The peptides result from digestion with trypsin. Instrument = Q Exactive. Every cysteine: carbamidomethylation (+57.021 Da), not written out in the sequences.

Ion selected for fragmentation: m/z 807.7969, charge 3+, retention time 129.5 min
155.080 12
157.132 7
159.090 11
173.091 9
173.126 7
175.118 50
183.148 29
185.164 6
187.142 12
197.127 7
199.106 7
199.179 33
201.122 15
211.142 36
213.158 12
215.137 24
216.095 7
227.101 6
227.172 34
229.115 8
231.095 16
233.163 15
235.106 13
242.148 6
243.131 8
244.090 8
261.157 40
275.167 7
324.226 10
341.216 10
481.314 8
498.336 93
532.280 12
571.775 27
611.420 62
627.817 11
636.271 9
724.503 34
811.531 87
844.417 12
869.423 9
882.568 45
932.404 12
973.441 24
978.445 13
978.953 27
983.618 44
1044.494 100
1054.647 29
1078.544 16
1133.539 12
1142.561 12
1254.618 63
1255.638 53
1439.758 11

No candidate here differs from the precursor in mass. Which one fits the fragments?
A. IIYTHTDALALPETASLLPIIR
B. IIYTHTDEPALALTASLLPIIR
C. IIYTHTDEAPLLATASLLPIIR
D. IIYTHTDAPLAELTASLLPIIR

IIYTHTDEAPLLATASLLPIIR, listed as C.

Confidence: very high
Annotated peaks:
175.12,y1
498.34,y4
611.42,y5
724.50,y6
811.53,y7
882.57,y8
983.62,y9
1054.65,y10
227.17,b2
844.42,b7
973.44,b8
1044.49,b9
1254.62,b11
627.82,b11 2+
481.31,y4-NH3
199.18,a2
155.08,int AT-H2O
173.09,int AT
173.13,int SL-CO
183.15,int PL-CO
201.12,int SL
211.14,int PL
324.23,int PLL